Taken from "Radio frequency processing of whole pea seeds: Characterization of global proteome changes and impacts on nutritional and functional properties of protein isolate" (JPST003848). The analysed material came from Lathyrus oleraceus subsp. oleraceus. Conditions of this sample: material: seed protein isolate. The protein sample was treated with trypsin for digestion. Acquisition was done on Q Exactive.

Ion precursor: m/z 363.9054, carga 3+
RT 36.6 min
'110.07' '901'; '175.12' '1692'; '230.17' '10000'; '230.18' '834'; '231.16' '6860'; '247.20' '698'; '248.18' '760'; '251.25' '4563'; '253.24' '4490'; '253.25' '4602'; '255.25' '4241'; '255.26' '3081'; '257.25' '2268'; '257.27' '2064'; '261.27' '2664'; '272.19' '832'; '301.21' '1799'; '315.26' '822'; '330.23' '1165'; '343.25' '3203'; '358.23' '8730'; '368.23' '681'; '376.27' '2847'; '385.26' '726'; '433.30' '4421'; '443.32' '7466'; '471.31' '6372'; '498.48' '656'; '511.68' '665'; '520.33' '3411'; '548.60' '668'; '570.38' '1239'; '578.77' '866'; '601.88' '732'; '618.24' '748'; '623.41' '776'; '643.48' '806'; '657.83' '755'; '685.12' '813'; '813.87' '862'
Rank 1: (tmt)-AGLVSGK(tmt) - near certain
PTMs: a TMT 6/10/11-plex tag on the N-terminus and a TMT 6/10/11-plex tag on K7; Formula: C43[13C]8H90N10[15N]2O13; Monoisotopic mass: 1088.6959 Da; Precursor mass error: -1.4 ppm; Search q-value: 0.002; Order not shown by the fragments: none
Annotated peaks: y_1 376.27, y_2 433.30, y_3 520.33, b_1 301.21, b_2 358.23, b_3 471.31, b_4 570.38, a_2 330.23, a_3 443.32, whole tag 230.17